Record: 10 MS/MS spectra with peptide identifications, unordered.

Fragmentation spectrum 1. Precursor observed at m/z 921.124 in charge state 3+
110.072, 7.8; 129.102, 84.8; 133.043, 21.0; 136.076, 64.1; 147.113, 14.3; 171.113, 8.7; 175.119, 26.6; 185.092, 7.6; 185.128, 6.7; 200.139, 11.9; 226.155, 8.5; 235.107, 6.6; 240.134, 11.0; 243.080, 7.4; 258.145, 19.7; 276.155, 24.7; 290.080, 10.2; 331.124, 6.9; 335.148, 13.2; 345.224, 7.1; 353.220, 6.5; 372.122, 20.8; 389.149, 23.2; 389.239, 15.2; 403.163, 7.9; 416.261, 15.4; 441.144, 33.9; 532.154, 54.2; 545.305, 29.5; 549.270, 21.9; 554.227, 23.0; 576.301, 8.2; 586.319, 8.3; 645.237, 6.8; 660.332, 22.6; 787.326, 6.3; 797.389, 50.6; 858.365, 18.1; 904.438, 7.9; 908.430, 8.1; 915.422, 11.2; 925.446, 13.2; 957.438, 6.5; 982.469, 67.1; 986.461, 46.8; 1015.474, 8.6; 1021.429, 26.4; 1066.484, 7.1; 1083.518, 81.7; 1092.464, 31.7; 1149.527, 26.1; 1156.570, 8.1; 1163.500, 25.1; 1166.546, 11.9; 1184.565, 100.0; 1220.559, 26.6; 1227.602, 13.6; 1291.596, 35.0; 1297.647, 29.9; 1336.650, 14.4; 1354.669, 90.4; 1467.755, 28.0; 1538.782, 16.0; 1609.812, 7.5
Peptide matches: {"KPPSM[Oxidation]TAGEAYAALGLTTGQHDEAAVR picked at isotope +3": "98%"}
Chemical formula: C117H188N34O41S
Neutral mass: 2760.350 Da (M+3 peak)
Fragment assignments: 175.12 (y(1)), 345.22 (y(3)), 416.26 (y(4)), 545.31 (y(5)), 660.33 (y(6)), 797.39 (y(7)), 925.45 (y(8)), 982.47 (y(9)), 1083.52 (y(10)), 1184.57 (y(11)), 1297.65 (y(12)), 1354.67 (y(13)), 1467.76 (y(14)), 1538.78 (y(15)), 226.16 (b(2)), 915.42 (b(9)), 986.46 (b(10)), 1149.53 (b(11)), 1220.56 (b(12)), 1291.60 (b(13)), 1066.48 (y(10)-NH3), 1166.55 (y(11)-H2O), 1336.65 (y(13)-H2O), 1227.60 (b(13)-CH4SO), 171.11 (LG internal), 185.09 (PS internal), 185.13 (AL internal), 235.11 (AY internal), 110.07 (H immonium), 136.08 (Y immonium)

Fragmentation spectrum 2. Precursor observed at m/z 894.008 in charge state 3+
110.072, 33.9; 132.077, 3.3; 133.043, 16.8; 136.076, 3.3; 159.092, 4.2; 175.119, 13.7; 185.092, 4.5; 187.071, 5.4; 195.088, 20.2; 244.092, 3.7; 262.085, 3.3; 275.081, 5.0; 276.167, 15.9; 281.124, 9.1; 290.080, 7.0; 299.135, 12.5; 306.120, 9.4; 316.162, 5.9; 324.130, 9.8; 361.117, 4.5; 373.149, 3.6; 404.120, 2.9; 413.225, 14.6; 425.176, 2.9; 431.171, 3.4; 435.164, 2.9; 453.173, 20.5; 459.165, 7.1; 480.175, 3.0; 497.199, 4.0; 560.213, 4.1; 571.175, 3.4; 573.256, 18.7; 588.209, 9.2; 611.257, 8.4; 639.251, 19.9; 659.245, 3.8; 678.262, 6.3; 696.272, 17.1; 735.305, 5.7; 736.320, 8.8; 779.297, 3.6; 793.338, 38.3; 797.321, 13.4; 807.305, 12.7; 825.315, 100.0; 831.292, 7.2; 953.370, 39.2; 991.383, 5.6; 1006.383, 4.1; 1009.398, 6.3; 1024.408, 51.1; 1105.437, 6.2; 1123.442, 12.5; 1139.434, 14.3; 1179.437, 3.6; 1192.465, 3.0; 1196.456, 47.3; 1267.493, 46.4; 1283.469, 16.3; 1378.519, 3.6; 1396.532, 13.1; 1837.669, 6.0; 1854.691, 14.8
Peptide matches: {"HGEEWGEPSNC[Carbamidomethyl]EAGDAC[Carbamidomethyl]GYC[Carbamidomethyl]HTR picked at isotope +1": "99%"}
Chemical formula: C107H151N35O41S3
Neutral mass: 2679.002 Da (M+1 peak)
Fragment assignments: 175.12 (y(1)), 276.17 (y(2)), 413.23 (y(3)), 573.26 (y(4)), 736.32 (y(5)), 793.34 (y(6)), 953.37 (y(7)), 1024.41 (y(8)), 1139.43 (y(9)), 1196.46 (y(10)), 1267.49 (y(11)), 1396.53 (y(12)), 1854.69 (y(16)), 195.09 (b(2)), 324.13 (b(3)), 453.17 (b(4)), 639.25 (b(5)), 696.27 (b(6)), 825.32 (b(7)), 1009.40 (b(9)), 1123.44 (b(10)), 1283.47 (b(11)), 1179.44 (y(10)-NH3), 1378.52 (y(12)-H2O), 1837.67 (y(16)-NH3), 306.12 (b(3)-H2O), 435.16 (b(4)-H2O), 678.26 (b(6)-H2O), 807.31 (b(7)-H2O), 991.38 (b(9)-H2O), 1105.44 (b(10)-H2O), 425.18 (a(4)), 611.26 (a(5)), 797.32 (a(7)), 185.09 (PS internal), 187.07 (GE internal), 244.09 (AGD internal), 262.09 (C[Carbamidomethyl]E-CO internal), 275.08 (NC[Carbamidomethyl] internal), 281.12 (PSN-H2O internal), 290.08 (C[Carbamidomethyl]E internal), 299.14 (PSN internal), 361.12 (C[Carbamidomethyl]EA internal), 373.15 (EWG internal), 404.12 (NC[Carbamidomethyl]E internal), 459.17 (PSNC[Carbamidomethyl] internal), 588.21 (PSNC[Carbamidomethyl]E internal), 659.25 (PSNC[Carbamidomethyl]EA internal), 110.07 (H immonium), 133.04 (C(cam) immonium), 136.08 (Y immonium), 159.09 (W immonium)

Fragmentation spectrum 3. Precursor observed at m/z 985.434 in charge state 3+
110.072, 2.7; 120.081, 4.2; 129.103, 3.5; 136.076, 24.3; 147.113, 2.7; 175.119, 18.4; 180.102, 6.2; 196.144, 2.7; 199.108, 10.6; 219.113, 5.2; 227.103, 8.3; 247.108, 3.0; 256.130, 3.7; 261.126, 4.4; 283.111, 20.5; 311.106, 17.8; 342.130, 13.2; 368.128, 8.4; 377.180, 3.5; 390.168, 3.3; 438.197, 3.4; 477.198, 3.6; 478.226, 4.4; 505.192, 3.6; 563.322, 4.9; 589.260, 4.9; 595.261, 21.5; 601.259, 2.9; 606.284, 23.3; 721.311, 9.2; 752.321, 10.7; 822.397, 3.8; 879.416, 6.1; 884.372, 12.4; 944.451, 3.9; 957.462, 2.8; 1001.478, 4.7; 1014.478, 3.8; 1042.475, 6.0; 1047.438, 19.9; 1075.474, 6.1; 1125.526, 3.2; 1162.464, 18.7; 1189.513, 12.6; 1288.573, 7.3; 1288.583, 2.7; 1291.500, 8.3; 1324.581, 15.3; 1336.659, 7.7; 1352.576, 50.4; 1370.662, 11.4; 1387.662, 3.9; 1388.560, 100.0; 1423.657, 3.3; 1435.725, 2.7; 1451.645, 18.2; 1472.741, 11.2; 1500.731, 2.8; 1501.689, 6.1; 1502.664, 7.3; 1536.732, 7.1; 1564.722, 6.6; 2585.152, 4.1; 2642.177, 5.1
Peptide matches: {"M[Oxidation]YGPMRPPENYVIPEDYYDQTSDR picked at isotope +2": "99%"}
Chemical formula: C129H186N32O44S2
Neutral mass: 2953.280 Da (M+2 peak)
Fragment assignments: 175.12 (y(1)), 377.18 (y(3)), 478.23 (y(4)), 606.28 (y(5)), 721.31 (y(6)), 884.37 (y(7)), 1047.44 (y(8)), 1162.46 (y(9)), 1291.50 (y(10)), 1388.56 (y(11)), 2585.15 (y(21)), 2642.18 (y(22)), 311.11 (b(2)), 368.13 (b(3)), 752.32 (b(6)), 1075.47 (b(9)), 1189.51 (b(10)), 595.26 (b(10)^2), 1352.58 (b(11)), 1451.65 (b(12)), 1564.72 (b(13)), 589.26 (y(5)-NH3), 247.11 (b(2)-CH4SO), 1288.58 (b(11)-CH4SO), 1500.73 (b(13)-CH4SO), 822.40 (b(14)-H2O^2), 283.11 (a(2)), 1324.58 (a(11)), 1423.66 (a(12)), 1536.73 (a(13)), 199.11 (PE-CO internal), 227.10 (PE internal), 342.13 (PED internal), 438.20 (PPEN internal), 505.19 (PEDY internal), 601.26 (PPENY internal), 136.08 (Y immonium)

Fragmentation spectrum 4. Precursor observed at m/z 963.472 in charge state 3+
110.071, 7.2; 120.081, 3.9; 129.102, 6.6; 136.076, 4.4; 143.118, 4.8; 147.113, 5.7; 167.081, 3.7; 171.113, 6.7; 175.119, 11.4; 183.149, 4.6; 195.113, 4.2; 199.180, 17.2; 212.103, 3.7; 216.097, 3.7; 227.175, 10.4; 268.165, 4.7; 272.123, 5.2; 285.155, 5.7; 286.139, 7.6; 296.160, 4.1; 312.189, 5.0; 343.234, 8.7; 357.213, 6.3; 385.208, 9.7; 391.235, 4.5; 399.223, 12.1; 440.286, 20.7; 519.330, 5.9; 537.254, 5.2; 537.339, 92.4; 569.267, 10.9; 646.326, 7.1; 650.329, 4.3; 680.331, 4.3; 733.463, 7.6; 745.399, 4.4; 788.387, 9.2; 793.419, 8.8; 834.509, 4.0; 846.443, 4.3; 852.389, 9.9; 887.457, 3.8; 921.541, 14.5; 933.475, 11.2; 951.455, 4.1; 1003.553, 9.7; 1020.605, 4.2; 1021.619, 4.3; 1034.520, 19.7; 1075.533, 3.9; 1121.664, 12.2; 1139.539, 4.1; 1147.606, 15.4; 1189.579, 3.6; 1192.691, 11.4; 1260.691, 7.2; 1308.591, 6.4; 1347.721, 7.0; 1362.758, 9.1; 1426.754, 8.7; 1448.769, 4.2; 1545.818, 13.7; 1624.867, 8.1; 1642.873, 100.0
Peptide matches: {"VSPHSTALPLPSMTNTNSTVSDISQM[Oxidation]R picked at isotope +1": "90%"}
Chemical formula: C119H199N35O44S2
Neutral mass: 2887.394 Da (M+1 peak)
Fragment assignments: 175.12 (y(1)), 650.33 (y(5)), 852.39 (y(7)), 951.46 (y(8)), 1139.54 (y(10)), 680.33 (b(7)), 793.42 (b(8)), 1003.55 (b(10)), 788.39 (y(7)-CH4SO), 887.46 (y(8)-CH4SO), 1075.53 (y(10)-CH4SO), 1189.58 (y(11)-CH4SO), 110.07 (H immonium)

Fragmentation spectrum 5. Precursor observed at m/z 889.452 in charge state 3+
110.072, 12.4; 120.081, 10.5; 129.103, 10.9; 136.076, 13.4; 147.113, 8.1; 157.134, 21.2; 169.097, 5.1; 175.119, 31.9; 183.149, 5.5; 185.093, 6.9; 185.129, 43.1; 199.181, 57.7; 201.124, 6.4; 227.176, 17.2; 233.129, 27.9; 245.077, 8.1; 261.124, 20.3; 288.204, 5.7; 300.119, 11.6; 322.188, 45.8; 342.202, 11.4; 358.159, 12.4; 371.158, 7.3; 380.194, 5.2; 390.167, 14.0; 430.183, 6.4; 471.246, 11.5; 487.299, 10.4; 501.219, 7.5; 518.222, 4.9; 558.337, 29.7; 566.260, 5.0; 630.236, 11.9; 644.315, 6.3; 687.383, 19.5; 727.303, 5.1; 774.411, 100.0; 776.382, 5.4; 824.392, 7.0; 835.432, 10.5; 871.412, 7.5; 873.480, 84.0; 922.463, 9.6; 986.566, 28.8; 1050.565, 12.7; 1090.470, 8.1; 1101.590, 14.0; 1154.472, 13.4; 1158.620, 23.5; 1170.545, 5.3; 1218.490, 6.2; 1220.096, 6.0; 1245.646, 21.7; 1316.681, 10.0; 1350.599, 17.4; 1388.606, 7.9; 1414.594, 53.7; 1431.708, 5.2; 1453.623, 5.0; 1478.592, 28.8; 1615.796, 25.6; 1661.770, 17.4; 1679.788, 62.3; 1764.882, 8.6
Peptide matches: {"LIDELNHSKPSDASGDIVSEAAQLR picked at isotope +1": "99%"}
Chemical formula: C112H185N33O42
Neutral mass: 2665.334 Da (M+1 peak)
Fragment assignments: 175.12 (y(1)), 288.20 (y(2)), 487.30 (y(4)), 558.34 (y(5)), 687.38 (y(6)), 774.41 (y(7)), 873.48 (y(8)), 986.57 (y(9)), 1101.59 (y(10)), 1158.62 (y(11)), 1245.65 (y(12)), 1316.68 (y(13)), 1431.71 (y(14)), 1615.80 (y(16)), 1220.10 (y(23)^2), 227.18 (b(2)), 342.20 (b(3)), 471.25 (b(4)), 835.43 (b(7)), 922.46 (b(8)), 1050.57 (b(9)), 1679.79 (b(16)), 1661.77 (b(16)-H2O), 199.18 (a(2)), 185.09 (PS internal), 245.08 (DE internal), 300.12 (PSD internal), 358.16 (IDE internal), 371.16 (PSDA internal), 110.07 (H immonium)

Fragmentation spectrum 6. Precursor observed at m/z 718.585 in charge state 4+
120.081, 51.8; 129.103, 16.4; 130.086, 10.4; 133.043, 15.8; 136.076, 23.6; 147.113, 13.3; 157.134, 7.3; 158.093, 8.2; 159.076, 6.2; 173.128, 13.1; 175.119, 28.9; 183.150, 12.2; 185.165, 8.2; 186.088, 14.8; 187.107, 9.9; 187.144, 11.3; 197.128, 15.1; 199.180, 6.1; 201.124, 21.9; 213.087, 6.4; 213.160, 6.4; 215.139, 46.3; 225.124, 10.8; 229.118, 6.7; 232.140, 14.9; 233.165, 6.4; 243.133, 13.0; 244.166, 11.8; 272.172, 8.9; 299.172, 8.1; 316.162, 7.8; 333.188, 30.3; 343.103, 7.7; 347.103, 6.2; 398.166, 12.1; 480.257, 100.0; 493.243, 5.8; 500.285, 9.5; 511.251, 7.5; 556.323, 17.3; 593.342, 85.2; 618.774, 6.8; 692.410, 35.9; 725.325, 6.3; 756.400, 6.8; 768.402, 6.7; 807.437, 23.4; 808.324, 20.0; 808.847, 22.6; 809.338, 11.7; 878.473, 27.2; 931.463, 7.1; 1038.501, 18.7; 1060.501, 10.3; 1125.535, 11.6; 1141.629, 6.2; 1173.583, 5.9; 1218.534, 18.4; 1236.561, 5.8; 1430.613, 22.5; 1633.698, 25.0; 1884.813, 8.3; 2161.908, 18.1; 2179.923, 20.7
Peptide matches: {"ELGQTVIDQVDPDANISC[Carbamidomethyl]ADVLFTGR with a calcium ion in place of two protons (+37.947 Da) (unlocalised)": "90%"}
Neutral mass: 2870.311 Da
Fragment assignments: 175.12 (y(1)), 232.14 (y(2)), 333.19 (y(3)), 480.26 (y(4)), 593.34 (y(5)), 692.41 (y(6)), 807.44 (y(7)), 878.47 (y(8)), 1038.50 (y(9)), 1125.54 (y(10)), 243.13 (b(2)), 1633.70 (b(15)), 2179.92 (b(20)), 158.09 (y(1)-NH3), 316.16 (y(3)-NH3), 225.12 (b(2)-H2O), 511.25 (b(5)-H2O), 1218.53 (b(11)-H2O), 1430.61 (b(13)-H2O), 2161.91 (b(20)-H2O), 215.14 (a(2)), 159.08 (TG internal), 173.13 (TV-CO internal), 185.17 (VI-CO internal), 186.09 (GQ internal), 201.12 (TV internal), 213.09 (DP internal), 213.16 (VI internal), 299.17 (LGQ internal), 347.10 (C[Carbamidomethyl]AD internal), 398.17 (PDAN internal), 120.08 (F immonium), 133.04 (C(cam) immonium)

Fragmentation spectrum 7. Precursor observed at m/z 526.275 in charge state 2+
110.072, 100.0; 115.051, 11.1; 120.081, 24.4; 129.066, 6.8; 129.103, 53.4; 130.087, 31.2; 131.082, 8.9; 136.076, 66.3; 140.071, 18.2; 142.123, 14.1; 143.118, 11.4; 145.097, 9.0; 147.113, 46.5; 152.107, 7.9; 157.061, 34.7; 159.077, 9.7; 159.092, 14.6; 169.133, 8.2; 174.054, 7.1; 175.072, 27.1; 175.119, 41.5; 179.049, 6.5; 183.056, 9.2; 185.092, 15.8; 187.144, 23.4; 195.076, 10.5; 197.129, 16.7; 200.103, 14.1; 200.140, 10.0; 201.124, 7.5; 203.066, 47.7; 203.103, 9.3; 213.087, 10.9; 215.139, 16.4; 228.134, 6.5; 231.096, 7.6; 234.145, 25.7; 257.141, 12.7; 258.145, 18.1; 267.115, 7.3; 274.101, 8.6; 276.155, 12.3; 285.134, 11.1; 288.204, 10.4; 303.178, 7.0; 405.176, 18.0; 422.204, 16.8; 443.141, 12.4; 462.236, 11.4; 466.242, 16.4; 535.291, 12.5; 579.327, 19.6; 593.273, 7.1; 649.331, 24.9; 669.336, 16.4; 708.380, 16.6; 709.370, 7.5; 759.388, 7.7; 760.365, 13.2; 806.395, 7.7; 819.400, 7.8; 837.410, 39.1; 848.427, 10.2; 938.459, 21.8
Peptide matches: {"LTEELYQR": "99%"}
Chemical formula: C46H74N12O16
Neutral mass: 1050.535 Da
Peptide ends: one end was not made by the enzyme
Fragment assignments: 175.12 (y(1)), 303.18 (y(2)), 466.24 (y(3)), 579.33 (y(4)), 837.41 (y(6)), 938.46 (y(7)), 215.14 (b(2)), 819.40 (y(6)-H2O), 197.13 (b(2)-H2O), 187.14 (a(2)), 136.08 (Y immonium)

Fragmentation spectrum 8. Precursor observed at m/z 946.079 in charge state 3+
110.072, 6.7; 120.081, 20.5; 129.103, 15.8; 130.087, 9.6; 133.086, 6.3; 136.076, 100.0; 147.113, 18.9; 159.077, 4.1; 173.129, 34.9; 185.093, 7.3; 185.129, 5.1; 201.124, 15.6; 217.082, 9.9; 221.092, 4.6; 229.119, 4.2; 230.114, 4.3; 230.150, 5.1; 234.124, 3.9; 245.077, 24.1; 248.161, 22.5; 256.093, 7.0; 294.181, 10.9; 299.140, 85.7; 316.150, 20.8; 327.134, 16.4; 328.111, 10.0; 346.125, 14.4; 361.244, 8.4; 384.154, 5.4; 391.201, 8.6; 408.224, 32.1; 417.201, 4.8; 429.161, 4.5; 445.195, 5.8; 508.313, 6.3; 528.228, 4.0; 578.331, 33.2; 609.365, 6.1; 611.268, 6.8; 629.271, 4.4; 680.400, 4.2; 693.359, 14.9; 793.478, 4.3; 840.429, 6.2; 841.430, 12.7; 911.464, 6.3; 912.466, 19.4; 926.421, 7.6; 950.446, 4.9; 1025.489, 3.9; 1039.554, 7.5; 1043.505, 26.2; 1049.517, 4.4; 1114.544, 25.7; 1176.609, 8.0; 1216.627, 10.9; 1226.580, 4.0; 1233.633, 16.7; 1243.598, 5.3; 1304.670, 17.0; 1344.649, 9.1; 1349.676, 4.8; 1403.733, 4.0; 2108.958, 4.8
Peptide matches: {"YYGTDESGDDDNTVAGHMDLATFITK": "99%"}
Chemical formula: C121H178N30O47S
Neutral mass: 2835.215 Da
Peptide ends: one end was not made by the enzyme
Fragment assignments: 147.11 (y(1)), 248.16 (y(2)), 361.24 (y(3)), 508.31 (y(4)), 609.37 (y(5)), 680.40 (y(6)), 793.48 (y(7)), 1039.55 (y(9)), 1176.61 (y(10)), 1233.63 (y(11)), 1304.67 (y(12)), 1403.73 (y(13)), 327.13 (b(2)), 384.15 (b(3)), 129.10 (y(1)-H2O), 130.09 (y(1)-NH3), 230.15 (y(2)-H2O), 693.36 (y(13)-H2O^2), 299.14 (a(2)), 159.08 (GT internal), 173.13 (TV-CO internal), 185.13 (LA internal), 201.12 (TV internal), 217.08 (TD internal), 221.09 (YG internal), 229.12 (DL internal), 245.08 (DE internal), 346.13 (TDE internal), 110.07 (H immonium), 120.08 (F immonium), 136.08 (Y immonium)

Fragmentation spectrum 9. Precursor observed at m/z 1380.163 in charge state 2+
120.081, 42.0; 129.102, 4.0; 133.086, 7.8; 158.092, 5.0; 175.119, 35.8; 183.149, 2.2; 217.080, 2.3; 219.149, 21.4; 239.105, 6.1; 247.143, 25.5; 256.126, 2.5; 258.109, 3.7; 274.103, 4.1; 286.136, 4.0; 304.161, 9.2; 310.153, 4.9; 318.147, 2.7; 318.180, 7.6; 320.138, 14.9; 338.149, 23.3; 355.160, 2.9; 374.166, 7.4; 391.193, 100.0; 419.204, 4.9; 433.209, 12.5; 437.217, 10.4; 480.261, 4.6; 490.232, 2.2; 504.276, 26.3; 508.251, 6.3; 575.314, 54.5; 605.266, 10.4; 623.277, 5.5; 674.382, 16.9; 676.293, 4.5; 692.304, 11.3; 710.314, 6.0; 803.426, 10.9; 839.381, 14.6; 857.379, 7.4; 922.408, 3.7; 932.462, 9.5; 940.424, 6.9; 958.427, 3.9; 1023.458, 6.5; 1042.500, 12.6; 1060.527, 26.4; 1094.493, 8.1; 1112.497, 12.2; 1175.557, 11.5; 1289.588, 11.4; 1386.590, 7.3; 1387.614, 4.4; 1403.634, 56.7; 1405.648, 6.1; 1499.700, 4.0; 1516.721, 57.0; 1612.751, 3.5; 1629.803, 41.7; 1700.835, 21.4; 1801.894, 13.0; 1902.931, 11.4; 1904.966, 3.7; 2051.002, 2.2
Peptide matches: {"W[Trp->Kynurenin]FVADSFTTALLNNDQEEVAISER": "85%"}
Chemical formula: C121H183N31O43
Neutral mass: 2758.311 Da
Fragment assignments: 175.12 (y(1)), 304.16 (y(2)), 391.19 (y(3)), 504.28 (y(4)), 575.31 (y(5)), 674.38 (y(6)), 803.43 (y(7)), 932.46 (y(8)), 1060.53 (y(9)), 1175.56 (y(10)), 1289.59 (y(11)), 1403.63 (y(12)), 1516.72 (y(13)), 1629.80 (y(14)), 1700.84 (y(15)), 1801.89 (y(16)), 1902.93 (y(17)), 338.15 (b(2)), 437.22 (b(3)), 508.25 (b(4)), 623.28 (b(5)), 710.31 (b(6)), 857.38 (b(7)), 958.43 (b(8)), 158.09 (y(1)-NH3), 374.17 (y(3)-NH3), 1042.50 (y(9)-H2O), 1499.70 (y(13)-NH3), 320.14 (b(2)-H2O), 419.20 (b(3)-H2O), 605.27 (b(5)-H2O), 692.30 (b(6)-H2O), 839.38 (b(7)-H2O), 940.42 (b(8)-H2O), 1112.50 (b(10)-H2O), 310.15 (a(2)), 480.26 (a(4)), 217.08 (SE internal), 219.15 (FV-CO internal), 247.14 (FV internal), 258.11 (QE internal), 274.10 (ADS internal), 286.14 (VAD internal), 318.18 (FVA internal), 433.21 (FVAD internal), 120.08 (F immonium)

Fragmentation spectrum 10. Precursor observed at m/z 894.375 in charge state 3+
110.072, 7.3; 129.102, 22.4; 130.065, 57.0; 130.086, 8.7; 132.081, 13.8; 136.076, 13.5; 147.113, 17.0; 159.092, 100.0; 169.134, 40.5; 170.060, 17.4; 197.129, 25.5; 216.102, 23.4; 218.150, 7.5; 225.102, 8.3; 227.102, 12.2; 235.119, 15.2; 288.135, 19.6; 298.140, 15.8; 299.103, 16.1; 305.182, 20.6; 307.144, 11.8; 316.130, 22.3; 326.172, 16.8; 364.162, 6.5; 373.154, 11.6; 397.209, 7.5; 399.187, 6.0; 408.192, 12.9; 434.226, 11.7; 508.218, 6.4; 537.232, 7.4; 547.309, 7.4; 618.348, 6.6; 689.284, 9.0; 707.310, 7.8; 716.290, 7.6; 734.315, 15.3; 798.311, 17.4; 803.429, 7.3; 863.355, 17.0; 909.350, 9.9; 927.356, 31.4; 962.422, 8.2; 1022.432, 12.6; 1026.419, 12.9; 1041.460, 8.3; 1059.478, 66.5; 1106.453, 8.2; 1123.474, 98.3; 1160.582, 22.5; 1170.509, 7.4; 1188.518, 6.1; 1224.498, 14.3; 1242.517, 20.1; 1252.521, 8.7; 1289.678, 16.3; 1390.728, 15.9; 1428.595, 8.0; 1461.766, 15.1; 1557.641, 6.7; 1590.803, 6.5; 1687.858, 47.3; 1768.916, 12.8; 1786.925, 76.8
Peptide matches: {"WEGYPHEQNTWEPVENM[Oxidation]ETC[Carbamidomethyl]K picked at isotope +1": "99%"}
Chemical formula: C116H162N30O40S2
Neutral mass: 2680.103 Da (M+1 peak)
Fragment assignments: 147.11 (y(1)), 307.14 (y(2)), 408.19 (y(3)), 537.23 (y(4)), 798.31 (y(6)), 927.36 (y(7)), 1026.42 (y(8)), 1123.47 (y(9)), 1252.52 (y(10)), 316.13 (b(2)), 373.15 (b(3)), 1242.52 (b(10)), 1428.60 (b(11)), 1557.64 (b(12)), 129.10 (y(1)-H2O), 130.09 (y(1)-NH3), 734.32 (y(6)-CH4SO), 863.36 (y(7)-CH4SO), 909.35 (y(7)-H2O), 962.42 (y(8)-CH4SO), 1059.48 (y(9)-CH4SO), 1106.45 (y(9)-NH3), 1188.52 (y(10)-CH4SO), 1224.50 (b(10)-H2O), 288.14 (a(2)), 326.17 (EPV internal), 364.16 (PHE internal), 707.31 (PHEQNT internal), 716.29 (PVENM[Oxidation]E internal), 110.07 (H immonium), 136.08 (Y immonium), 159.09 (W immonium)

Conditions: Species in the dataset: Spodoptera frugiperda and Trichoplusia ni. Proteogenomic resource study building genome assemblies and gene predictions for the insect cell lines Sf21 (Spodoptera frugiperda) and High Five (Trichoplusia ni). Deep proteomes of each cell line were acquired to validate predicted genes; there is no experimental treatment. The proteins had been digested by trypsin. Processing: isotope clusters collapsed and converted to charge 1; other peaks left as measured.